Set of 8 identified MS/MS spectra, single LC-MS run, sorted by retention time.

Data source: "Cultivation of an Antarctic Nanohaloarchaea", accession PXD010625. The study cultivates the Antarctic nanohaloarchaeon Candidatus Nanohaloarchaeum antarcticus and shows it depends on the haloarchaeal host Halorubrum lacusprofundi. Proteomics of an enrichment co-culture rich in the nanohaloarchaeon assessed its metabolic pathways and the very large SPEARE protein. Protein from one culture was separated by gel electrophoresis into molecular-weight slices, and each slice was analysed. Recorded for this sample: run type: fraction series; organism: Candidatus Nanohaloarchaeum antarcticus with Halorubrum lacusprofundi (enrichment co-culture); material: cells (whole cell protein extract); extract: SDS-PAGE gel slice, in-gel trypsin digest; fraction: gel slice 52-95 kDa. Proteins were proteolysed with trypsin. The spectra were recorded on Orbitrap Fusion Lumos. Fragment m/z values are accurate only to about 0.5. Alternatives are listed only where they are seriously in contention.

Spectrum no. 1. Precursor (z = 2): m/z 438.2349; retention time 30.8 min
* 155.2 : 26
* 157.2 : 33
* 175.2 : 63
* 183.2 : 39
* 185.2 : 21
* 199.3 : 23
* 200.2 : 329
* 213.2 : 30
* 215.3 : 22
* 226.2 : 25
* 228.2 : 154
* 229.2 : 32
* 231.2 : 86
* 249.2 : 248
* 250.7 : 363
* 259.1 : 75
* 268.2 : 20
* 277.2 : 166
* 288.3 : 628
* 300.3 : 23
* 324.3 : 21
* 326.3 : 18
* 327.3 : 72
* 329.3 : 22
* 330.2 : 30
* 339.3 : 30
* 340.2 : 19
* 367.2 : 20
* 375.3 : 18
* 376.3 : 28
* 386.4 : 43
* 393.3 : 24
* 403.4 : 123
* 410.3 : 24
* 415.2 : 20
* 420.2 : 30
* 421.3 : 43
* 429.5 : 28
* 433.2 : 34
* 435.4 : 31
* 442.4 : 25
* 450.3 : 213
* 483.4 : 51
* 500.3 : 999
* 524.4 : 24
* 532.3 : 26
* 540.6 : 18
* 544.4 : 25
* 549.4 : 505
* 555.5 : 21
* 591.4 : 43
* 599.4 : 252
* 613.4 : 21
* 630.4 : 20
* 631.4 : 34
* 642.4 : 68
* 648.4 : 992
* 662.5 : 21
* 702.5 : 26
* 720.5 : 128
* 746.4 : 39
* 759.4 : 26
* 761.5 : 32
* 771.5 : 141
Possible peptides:
1. EFVPDLR (99%)
Matched peaks:
* 155.2 : 26 unknown
* 157.2 : 33 unknown
* 175.2 : 63 y1
* 183.2 : 39 unknown
* 185.2 : 21 unknown
* 199.3 : 23 unknown
* 200.2 : 329 unknown
* 213.2 : 30 unknown
* 215.3 : 22 unknown
* 226.2 : 25 unknown
* 228.2 : 154 unknown
* 229.2 : 32 unknown
* 231.2 : 86 unknown
* 249.2 : 248 a2
* 250.7 : 363 y4^2+
* 259.1 : 75 b2-H2O
* 268.2 : 20 unknown
* 277.2 : 166 b2
* 288.3 : 628 y2
* 300.3 : 23 unknown
* 324.3 : 21 unknown
* 326.3 : 18 unknown
* 327.3 : 72 unknown
* 329.3 : 22 unknown
* 330.2 : 30 unknown
* 339.3 : 30 unknown
* 340.2 : 19 unknown
* 367.2 : 20 unknown
* 375.3 : 18 unknown
* 376.3 : 28 b3
* 386.4 : 43 unknown
* 393.3 : 24 unknown
* 403.4 : 123 y3
* 410.3 : 24 unknown
* 415.2 : 20 unknown
* 420.2 : 30 unknown
* 421.3 : 43 unknown
* 429.5 : 28 unknown
* 433.2 : 34 unknown
* 435.4 : 31 unknown
* 442.4 : 25 unknown
* 450.3 : 213 unknown
* 483.4 : 51 unknown
* 500.3 : 999 y4
* 524.4 : 24 unknown
* 532.3 : 26 unknown
* 540.6 : 18 unknown
* 544.4 : 25 unknown
* 549.4 : 505 unknown
* 555.5 : 21 unknown
* 591.4 : 43 unknown
* 599.4 : 252 y5
* 613.4 : 21 unknown
* 630.4 : 20 unknown
* 631.4 : 34 unknown
* 642.4 : 68 unknown
* 648.4 : 992 unknown
* 662.5 : 21 unknown
* 702.5 : 26 unknown
* 720.5 : 128 unknown
* 746.4 : 39 y6
* 759.4 : 26 unknown
* 761.5 : 32 unknown
* 771.5 : 141 unknown

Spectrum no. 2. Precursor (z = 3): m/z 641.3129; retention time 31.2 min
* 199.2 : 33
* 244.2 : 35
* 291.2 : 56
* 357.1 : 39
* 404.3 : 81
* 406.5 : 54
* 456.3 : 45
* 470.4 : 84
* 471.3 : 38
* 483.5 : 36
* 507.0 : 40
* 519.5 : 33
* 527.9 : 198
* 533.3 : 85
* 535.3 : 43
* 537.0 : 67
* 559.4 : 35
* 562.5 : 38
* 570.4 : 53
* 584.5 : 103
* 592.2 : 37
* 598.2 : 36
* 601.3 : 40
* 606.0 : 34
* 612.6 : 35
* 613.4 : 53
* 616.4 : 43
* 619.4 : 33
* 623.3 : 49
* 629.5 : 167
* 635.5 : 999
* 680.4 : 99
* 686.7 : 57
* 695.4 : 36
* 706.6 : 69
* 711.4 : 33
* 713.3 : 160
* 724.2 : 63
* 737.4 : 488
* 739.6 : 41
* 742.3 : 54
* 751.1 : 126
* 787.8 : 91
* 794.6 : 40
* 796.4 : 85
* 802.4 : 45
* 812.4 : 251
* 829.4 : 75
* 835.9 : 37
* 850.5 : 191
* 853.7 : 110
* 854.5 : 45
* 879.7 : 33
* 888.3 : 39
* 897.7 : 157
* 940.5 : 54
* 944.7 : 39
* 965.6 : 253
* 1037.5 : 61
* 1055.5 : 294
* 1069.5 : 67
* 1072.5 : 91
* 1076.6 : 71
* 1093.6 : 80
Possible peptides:
1. QSDNREVQDLGFELGSK (99%)
Matched peaks:
* 199.2 : 33 b2-NH3
* 244.2 : 35 unknown
* 291.2 : 56 y3
* 357.1 : 39 unknown
* 404.3 : 81 y4
* 406.5 : 54 unknown
* 456.3 : 45 unknown
* 470.4 : 84 b8-H2O^2+
* 471.3 : 38 unknown
* 483.5 : 36 y9^2+
* 507.0 : 40 unknown
* 519.5 : 33 unknown
* 527.9 : 198 b9-H2O^2+
* 533.3 : 85 y5
* 535.3 : 43 unknown
* 537.0 : 67 unknown
* 559.4 : 35 unknown
* 562.5 : 38 unknown
* 570.4 : 53 unknown
* 584.5 : 103 b10-H2O^2+
* 592.2 : 37 unknown
* 598.2 : 36 unknown
* 601.3 : 40 b5
* 606.0 : 34 unknown
* 612.6 : 35 unknown
* 613.4 : 53 unknown
* 616.4 : 43 unknown
* 619.4 : 33 unknown
* 623.3 : 49 unknown
* 629.5 : 167 unknown
* 635.5 : 999 precursor-H2O^3+
* 680.4 : 99 y6
* 686.7 : 57 unknown
* 695.4 : 36 b12^2+
* 706.6 : 69 unknown
* 711.4 : 33 unknown
* 713.3 : 160 b6-NH3
* 724.2 : 63 unknown
* 737.4 : 488 y7
* 739.6 : 41 y13^2+
* 742.3 : 54 unknown
* 751.1 : 126 b13-H2O^2+
* 787.8 : 91 unknown
* 794.6 : 40 unknown
* 796.4 : 85 y14^2+
* 802.4 : 45 unknown
* 812.4 : 251 b7-NH3
* 829.4 : 75 b7
* 835.9 : 37 unknown
* 850.5 : 191 y8
* 853.7 : 110 y15^2+
* 854.5 : 45 unknown
* 879.7 : 33 unknown
* 888.3 : 39 unknown
* 897.7 : 157 y16^2+
* 940.5 : 54 b8-NH3
* 944.7 : 39 unknown
* 965.6 : 253 y9
* 1037.5 : 61 unknown
* 1055.5 : 294 b9-NH3
* 1069.5 : 67 unknown
* 1072.5 : 91 b9
* 1076.6 : 71 y10-NH3
* 1093.6 : 80 y10

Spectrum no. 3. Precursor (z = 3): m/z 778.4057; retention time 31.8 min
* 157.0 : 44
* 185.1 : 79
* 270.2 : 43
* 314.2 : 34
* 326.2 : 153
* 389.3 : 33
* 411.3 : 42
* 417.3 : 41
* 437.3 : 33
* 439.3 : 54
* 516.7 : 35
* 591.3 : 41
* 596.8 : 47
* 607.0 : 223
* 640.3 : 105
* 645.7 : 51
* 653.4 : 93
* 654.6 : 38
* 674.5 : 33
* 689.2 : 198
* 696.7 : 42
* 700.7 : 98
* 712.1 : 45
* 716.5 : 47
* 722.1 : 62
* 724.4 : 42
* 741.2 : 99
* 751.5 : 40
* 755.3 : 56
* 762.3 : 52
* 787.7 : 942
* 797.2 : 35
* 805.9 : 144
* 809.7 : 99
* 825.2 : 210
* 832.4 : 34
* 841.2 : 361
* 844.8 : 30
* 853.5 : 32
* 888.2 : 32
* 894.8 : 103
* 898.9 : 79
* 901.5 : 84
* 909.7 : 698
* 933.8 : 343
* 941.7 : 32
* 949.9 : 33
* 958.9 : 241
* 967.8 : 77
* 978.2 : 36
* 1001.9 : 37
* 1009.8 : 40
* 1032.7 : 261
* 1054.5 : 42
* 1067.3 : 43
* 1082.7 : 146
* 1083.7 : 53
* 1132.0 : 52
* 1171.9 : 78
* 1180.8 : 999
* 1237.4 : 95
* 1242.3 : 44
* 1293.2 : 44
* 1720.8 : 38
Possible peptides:
1. GLVFVHAETAESPYVASRPFR (90%)
Matched peaks:
* 157.0 : 44 y1-H2O
* 185.1 : 79 unknown
* 270.2 : 43 b3
* 314.2 : 34 unknown
* 326.2 : 153 unknown
* 389.3 : 33 a4
* 411.3 : 42 unknown
* 417.3 : 41 b4
* 437.3 : 33 unknown
* 439.3 : 54 unknown
* 516.7 : 35 unknown
* 591.3 : 41 unknown
* 596.8 : 47 unknown
* 607.0 : 223 y16^3+
* 640.3 : 105 unknown
* 645.7 : 51 unknown
* 653.4 : 93 b6
* 654.6 : 38 b6 iso1
* 674.5 : 33 unknown
* 689.2 : 198 y18^3+
* 696.7 : 42 unknown
* 700.7 : 98 unknown
* 712.1 : 45 unknown
* 716.5 : 47 y6-NH3
* 722.1 : 62 unknown
* 724.4 : 42 b7
* 741.2 : 99 y13^2+
* 751.5 : 40 b14^2+
* 755.3 : 56 unknown
* 762.3 : 52 unknown
* 787.7 : 942 unknown
* 797.2 : 35 unknown
* 805.9 : 144 unknown
* 809.7 : 99 unknown
* 825.2 : 210 unknown
* 832.4 : 34 unknown
* 841.2 : 361 y15^2+
* 844.8 : 30 unknown
* 853.5 : 32 b8
* 888.2 : 32 unknown
* 894.8 : 103 unknown
* 898.9 : 79 unknown
* 901.5 : 84 unknown
* 909.7 : 698 y16^2+
* 933.8 : 343 unknown
* 941.7 : 32 unknown
* 949.9 : 33 unknown
* 958.9 : 241 y17^2+
* 967.8 : 77 unknown
* 978.2 : 36 unknown
* 1001.9 : 37 unknown
* 1009.8 : 40 unknown
* 1032.7 : 261 y18^2+
* 1054.5 : 42 unknown
* 1067.3 : 43 unknown
* 1082.7 : 146 unknown
* 1083.7 : 53 unknown
* 1132.0 : 52 unknown
* 1171.9 : 78 unknown
* 1180.8 : 999 unknown
* 1237.4 : 95 unknown
* 1242.3 : 44 unknown
* 1293.2 : 44 unknown
* 1720.8 : 38 unknown

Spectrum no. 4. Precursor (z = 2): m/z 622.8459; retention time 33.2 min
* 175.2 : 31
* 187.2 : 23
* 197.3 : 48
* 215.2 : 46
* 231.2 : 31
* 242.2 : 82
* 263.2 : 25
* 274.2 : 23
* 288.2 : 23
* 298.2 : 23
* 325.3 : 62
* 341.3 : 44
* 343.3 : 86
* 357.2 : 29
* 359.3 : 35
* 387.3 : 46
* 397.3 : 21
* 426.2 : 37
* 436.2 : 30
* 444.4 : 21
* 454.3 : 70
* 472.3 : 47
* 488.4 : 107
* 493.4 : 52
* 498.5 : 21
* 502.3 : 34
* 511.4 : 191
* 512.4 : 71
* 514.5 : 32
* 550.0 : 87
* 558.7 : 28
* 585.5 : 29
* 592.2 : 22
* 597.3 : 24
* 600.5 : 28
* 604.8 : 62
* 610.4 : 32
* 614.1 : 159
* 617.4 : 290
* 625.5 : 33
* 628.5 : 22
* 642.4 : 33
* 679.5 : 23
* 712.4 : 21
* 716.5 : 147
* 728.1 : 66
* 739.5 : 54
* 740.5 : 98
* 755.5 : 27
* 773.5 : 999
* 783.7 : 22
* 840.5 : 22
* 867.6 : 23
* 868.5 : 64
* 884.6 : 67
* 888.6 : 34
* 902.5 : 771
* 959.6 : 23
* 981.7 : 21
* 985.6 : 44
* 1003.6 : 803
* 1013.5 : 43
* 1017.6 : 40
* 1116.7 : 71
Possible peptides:
1. GALTEGVETLVR (99%)
Matched peaks:
* 175.2 : 31 y1
* 187.2 : 23 unknown
* 197.3 : 48 unknown
* 215.2 : 46 unknown
* 231.2 : 31 unknown
* 242.2 : 82 b3
* 263.2 : 25 unknown
* 274.2 : 23 y2
* 288.2 : 23 unknown
* 298.2 : 23 unknown
* 325.3 : 62 b4-H2O
* 341.3 : 44 unknown
* 343.3 : 86 b4
* 357.2 : 29 unknown
* 359.3 : 35 unknown
* 387.3 : 46 y3
* 397.3 : 21 unknown
* 426.2 : 37 unknown
* 436.2 : 30 unknown
* 444.4 : 21 a5
* 454.3 : 70 b5-H2O
* 472.3 : 47 b5
* 488.4 : 107 y4
* 493.4 : 52 unknown
* 498.5 : 21 unknown
* 502.3 : 34 y9^2+
* 511.4 : 191 b6-H2O
* 512.4 : 71 b6-H2O iso1
* 514.5 : 32 unknown
* 550.0 : 87 y10-H2O^2+
* 558.7 : 28 unknown
* 585.5 : 29 unknown
* 592.2 : 22 unknown
* 597.3 : 24 unknown
* 600.5 : 28 unknown
* 604.8 : 62 unknown
* 610.4 : 32 b7-H2O
* 614.1 : 159 precursor-H2O^2+
* 617.4 : 290 y5
* 625.5 : 33 unknown
* 628.5 : 22 b7
* 642.4 : 33 unknown
* 679.5 : 23 unknown
* 712.4 : 21 unknown
* 716.5 : 147 y6
* 728.1 : 66 unknown
* 739.5 : 54 b8-H2O
* 740.5 : 98 unknown
* 755.5 : 27 y7-H2O
* 773.5 : 999 y7
* 783.7 : 22 unknown
* 840.5 : 22 b9-H2O
* 867.6 : 23 unknown
* 868.5 : 64 unknown
* 884.6 : 67 y8-H2O
* 888.6 : 34 unknown
* 902.5 : 771 y8
* 959.6 : 23 unknown
* 981.7 : 21 unknown
* 985.6 : 44 y9-H2O
* 1003.6 : 803 y9
* 1013.5 : 43 unknown
* 1017.6 : 40 unknown
* 1116.7 : 71 y10

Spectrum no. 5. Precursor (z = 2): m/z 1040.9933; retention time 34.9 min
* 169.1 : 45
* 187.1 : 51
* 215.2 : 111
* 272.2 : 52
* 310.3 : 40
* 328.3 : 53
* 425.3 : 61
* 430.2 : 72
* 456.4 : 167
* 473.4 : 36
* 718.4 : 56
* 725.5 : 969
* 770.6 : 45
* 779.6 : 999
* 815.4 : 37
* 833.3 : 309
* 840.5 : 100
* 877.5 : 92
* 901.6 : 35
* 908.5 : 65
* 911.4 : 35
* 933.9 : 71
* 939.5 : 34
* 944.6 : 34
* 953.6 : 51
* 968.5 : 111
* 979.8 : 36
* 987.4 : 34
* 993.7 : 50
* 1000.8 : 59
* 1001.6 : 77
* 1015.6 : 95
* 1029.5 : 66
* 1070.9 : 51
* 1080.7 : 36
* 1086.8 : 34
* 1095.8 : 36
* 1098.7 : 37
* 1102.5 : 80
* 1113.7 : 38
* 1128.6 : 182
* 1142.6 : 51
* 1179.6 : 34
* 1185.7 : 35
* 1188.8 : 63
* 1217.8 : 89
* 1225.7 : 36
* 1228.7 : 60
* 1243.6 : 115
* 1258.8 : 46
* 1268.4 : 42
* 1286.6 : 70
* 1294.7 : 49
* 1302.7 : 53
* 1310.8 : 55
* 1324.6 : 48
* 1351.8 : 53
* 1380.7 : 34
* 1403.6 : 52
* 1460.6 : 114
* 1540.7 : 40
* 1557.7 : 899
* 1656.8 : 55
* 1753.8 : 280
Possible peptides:
1. TLLPVPGC[Carbamidomethyl]DC[Carbamidomethyl]GADPGDALPR (99%)
Matched peaks:
* 169.1 : 45 unknown
* 187.1 : 51 a2
* 215.2 : 111 b2
* 272.2 : 52 y2
* 310.3 : 40 b3-H2O
* 328.3 : 53 b3
* 425.3 : 61 b4
* 430.2 : 72 unknown
* 456.4 : 167 y4
* 473.4 : 36 unknown
* 718.4 : 56 unknown
* 725.5 : 969 y7
* 770.6 : 45 unknown
* 779.6 : 999 y15^2+
* 815.4 : 37 unknown
* 833.3 : 309 unknown
* 840.5 : 100 y8
* 877.5 : 92 y17^2+
* 901.6 : 35 unknown
* 908.5 : 65 unknown
* 911.4 : 35 y9
* 933.9 : 71 y18^2+
* 939.5 : 34 unknown
* 944.6 : 34 unknown
* 953.6 : 51 b9
* 968.5 : 111 y10
* 979.8 : 36 unknown
* 987.4 : 34 unknown
* 993.7 : 50 unknown
* 1000.8 : 59 unknown
* 1001.6 : 77 unknown
* 1015.6 : 95 unknown
* 1029.5 : 66 unknown
* 1070.9 : 51 unknown
* 1080.7 : 36 unknown
* 1086.8 : 34 unknown
* 1095.8 : 36 unknown
* 1098.7 : 37 unknown
* 1102.5 : 80 unknown
* 1113.7 : 38 b10
* 1128.6 : 182 y11
* 1142.6 : 51 a11
* 1179.6 : 34 unknown
* 1185.7 : 35 unknown
* 1188.8 : 63 unknown
* 1217.8 : 89 unknown
* 1225.7 : 36 y12-H2O
* 1228.7 : 60 unknown
* 1243.6 : 115 y12
* 1258.8 : 46 unknown
* 1268.4 : 42 unknown
* 1286.6 : 70 unknown
* 1294.7 : 49 unknown
* 1302.7 : 53 unknown
* 1310.8 : 55 unknown
* 1324.6 : 48 unknown
* 1351.8 : 53 unknown
* 1380.7 : 34 unknown
* 1403.6 : 52 y13
* 1460.6 : 114 y14
* 1540.7 : 40 y15-NH3
* 1557.7 : 899 y15
* 1656.8 : 55 y16
* 1753.8 : 280 y17

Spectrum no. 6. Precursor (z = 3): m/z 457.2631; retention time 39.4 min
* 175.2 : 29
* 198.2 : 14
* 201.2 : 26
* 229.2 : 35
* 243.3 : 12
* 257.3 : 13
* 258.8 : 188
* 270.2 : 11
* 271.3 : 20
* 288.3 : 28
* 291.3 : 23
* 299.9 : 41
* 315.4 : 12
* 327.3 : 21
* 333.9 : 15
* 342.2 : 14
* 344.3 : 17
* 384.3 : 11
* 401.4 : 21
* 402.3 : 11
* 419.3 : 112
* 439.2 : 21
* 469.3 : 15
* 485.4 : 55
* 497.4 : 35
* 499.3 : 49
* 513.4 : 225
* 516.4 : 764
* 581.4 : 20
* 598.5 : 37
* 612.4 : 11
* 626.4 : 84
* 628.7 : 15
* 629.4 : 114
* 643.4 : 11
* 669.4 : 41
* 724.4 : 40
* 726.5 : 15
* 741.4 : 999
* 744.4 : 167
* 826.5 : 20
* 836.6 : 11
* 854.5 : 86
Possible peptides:
1. RIGWLDLPMLR (99%)
Matched peaks:
* 175.2 : 29 y1
* 198.2 : 14 unknown
* 201.2 : 26 unknown
* 229.2 : 35 unknown
* 243.3 : 12 unknown
* 257.3 : 13 unknown
* 258.8 : 188 y4^2+
* 270.2 : 11 unknown
* 271.3 : 20 unknown
* 288.3 : 28 y2
* 291.3 : 23 unknown
* 299.9 : 41 unknown
* 315.4 : 12 unknown
* 327.3 : 21 b3
* 333.9 : 15 unknown
* 342.2 : 14 unknown
* 344.3 : 17 unknown
* 384.3 : 11 unknown
* 401.4 : 21 y3-H2O
* 402.3 : 11 unknown
* 419.3 : 112 y3
* 439.2 : 21 unknown
* 469.3 : 15 unknown
* 485.4 : 55 a4
* 497.4 : 35 unknown
* 499.3 : 49 y4-NH3
* 513.4 : 225 b4
* 516.4 : 764 y4
* 581.4 : 20 unknown
* 598.5 : 37 unknown
* 612.4 : 11 unknown
* 626.4 : 84 b5
* 628.7 : 15 unknown
* 629.4 : 114 y5
* 643.4 : 11 unknown
* 669.4 : 41 unknown
* 724.4 : 40 b6-NH3
* 726.5 : 15 unknown
* 741.4 : 999 b6
* 744.4 : 167 y6
* 826.5 : 20 unknown
* 836.6 : 11 unknown
* 854.5 : 86 b7

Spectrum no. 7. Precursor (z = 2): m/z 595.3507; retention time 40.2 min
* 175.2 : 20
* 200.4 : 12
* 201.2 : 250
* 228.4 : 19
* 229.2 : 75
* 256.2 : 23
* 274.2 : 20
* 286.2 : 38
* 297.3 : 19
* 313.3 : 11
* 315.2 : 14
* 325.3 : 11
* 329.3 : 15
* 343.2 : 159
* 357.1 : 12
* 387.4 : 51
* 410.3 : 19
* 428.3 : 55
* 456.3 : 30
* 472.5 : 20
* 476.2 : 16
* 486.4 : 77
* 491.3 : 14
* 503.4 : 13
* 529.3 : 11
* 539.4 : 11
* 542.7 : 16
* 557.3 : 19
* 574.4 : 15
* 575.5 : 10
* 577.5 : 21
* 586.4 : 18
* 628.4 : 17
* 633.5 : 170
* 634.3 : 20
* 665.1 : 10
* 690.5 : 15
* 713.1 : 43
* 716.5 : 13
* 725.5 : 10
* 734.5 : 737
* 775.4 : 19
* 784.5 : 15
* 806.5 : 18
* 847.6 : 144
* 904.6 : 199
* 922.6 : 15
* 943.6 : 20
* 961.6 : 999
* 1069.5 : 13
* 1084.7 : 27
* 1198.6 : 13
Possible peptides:
1. DLGGITFIVVR (99%)
Matched peaks:
* 175.2 : 20 y1
* 200.4 : 12 unknown
* 201.2 : 250 a2
* 228.4 : 19 unknown
* 229.2 : 75 b2
* 256.2 : 23 y2-H2O
* 274.2 : 20 unknown
* 286.2 : 38 b3
* 297.3 : 19 unknown
* 313.3 : 11 unknown
* 315.2 : 14 unknown
* 325.3 : 11 unknown
* 329.3 : 15 unknown
* 343.2 : 159 b4
* 357.1 : 12 unknown
* 387.4 : 51 unknown
* 410.3 : 19 unknown
* 428.3 : 55 a5
* 456.3 : 30 b5
* 472.5 : 20 y9-H2O^2+
* 476.2 : 16 unknown
* 486.4 : 77 y4
* 491.3 : 14 unknown
* 503.4 : 13 unknown
* 529.3 : 11 unknown
* 539.4 : 11 unknown
* 542.7 : 16 unknown
* 557.3 : 19 unknown
* 574.4 : 15 unknown
* 575.5 : 10 unknown
* 577.5 : 21 unknown
* 586.4 : 18 unknown
* 628.4 : 17 unknown
* 633.5 : 170 y5
* 634.3 : 20 y5 iso1
* 665.1 : 10 unknown
* 690.5 : 15 unknown
* 713.1 : 43 unknown
* 716.5 : 13 unknown
* 725.5 : 10 unknown
* 734.5 : 737 y6
* 775.4 : 19 unknown
* 784.5 : 15 unknown
* 806.5 : 18 unknown
* 847.6 : 144 y7
* 904.6 : 199 y8
* 922.6 : 15 unknown
* 943.6 : 20 y9-H2O
* 961.6 : 999 y9
* 1069.5 : 13 unknown
* 1084.7 : 27 unknown
* 1198.6 : 13 unknown

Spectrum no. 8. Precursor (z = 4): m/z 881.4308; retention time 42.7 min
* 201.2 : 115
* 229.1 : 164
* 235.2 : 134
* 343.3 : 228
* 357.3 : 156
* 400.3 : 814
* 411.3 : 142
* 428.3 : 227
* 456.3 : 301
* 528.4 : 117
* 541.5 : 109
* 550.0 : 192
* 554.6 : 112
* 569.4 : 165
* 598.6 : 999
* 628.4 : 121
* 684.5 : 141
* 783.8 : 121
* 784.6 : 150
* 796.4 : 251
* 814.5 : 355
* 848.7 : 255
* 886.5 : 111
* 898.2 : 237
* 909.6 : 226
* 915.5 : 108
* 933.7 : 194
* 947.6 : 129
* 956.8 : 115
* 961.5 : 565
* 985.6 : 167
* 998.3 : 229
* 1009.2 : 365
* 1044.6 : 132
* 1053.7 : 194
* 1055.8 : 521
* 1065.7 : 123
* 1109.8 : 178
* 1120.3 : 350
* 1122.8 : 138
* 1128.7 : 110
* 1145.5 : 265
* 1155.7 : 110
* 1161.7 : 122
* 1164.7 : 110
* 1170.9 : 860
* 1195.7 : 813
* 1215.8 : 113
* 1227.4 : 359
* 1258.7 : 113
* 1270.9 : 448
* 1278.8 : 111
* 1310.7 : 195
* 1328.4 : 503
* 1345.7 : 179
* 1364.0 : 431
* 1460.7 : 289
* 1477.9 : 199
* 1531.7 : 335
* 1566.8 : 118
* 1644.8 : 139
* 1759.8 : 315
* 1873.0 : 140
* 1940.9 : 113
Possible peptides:
1. AGVDLIDLADSLTEDEAVEGAKDPHFWLDPQR (99%)
Matched peaks:
* 201.2 : 115 unknown
* 229.1 : 164 unknown
* 235.2 : 134 unknown
* 343.3 : 228 b4
* 357.3 : 156 unknown
* 400.3 : 814 y3
* 411.3 : 142 unknown
* 428.3 : 227 a5
* 456.3 : 301 b5
* 528.4 : 117 unknown
* 541.5 : 109 unknown
* 550.0 : 192 y8^2+
* 554.6 : 112 unknown
* 569.4 : 165 b6
* 598.6 : 999 y9^2+
* 628.4 : 121 y5
* 684.5 : 141 b7
* 783.8 : 121 unknown
* 784.6 : 150 unknown
* 796.4 : 251 y6-H2O
* 814.5 : 355 y6
* 848.7 : 255 y14^2+
* 886.5 : 111 unknown
* 898.2 : 237 unknown
* 909.6 : 226 y24^3+
* 915.5 : 108 unknown
* 933.7 : 194 y16^2+
* 947.6 : 129 unknown
* 956.8 : 115 unknown
* 961.5 : 565 y7
* 985.6 : 167 y26^3+
* 998.3 : 229 y17^2+
* 1009.2 : 365 unknown
* 1044.6 : 132 unknown
* 1053.7 : 194 unknown
* 1055.8 : 521 y18^2+
* 1065.7 : 123 unknown
* 1109.8 : 178 unknown
* 1120.3 : 350 y19^2+
* 1122.8 : 138 unknown
* 1128.7 : 110 unknown
* 1145.5 : 265 unknown
* 1155.7 : 110 a12 or b23-H2O^2+
* 1161.7 : 122 y20-H2O^2+
* 1164.7 : 110 b23^2+
* 1170.9 : 860 y20^2+
* 1195.7 : 813 y9
* 1215.8 : 113 unknown
* 1227.4 : 359 y21^2+
* 1258.7 : 113 unknown
* 1270.9 : 448 y22^2+
* 1278.8 : 111 unknown
* 1310.7 : 195 y10
* 1328.4 : 503 y23^2+
* 1345.7 : 179 unknown
* 1364.0 : 431 y24^2+
* 1460.7 : 289 unknown
* 1477.9 : 199 y26^2+
* 1531.7 : 335 unknown
* 1566.8 : 118 y13
* 1644.8 : 139 unknown
* 1759.8 : 315 unknown
* 1873.0 : 140 unknown
* 1940.9 : 113 unknown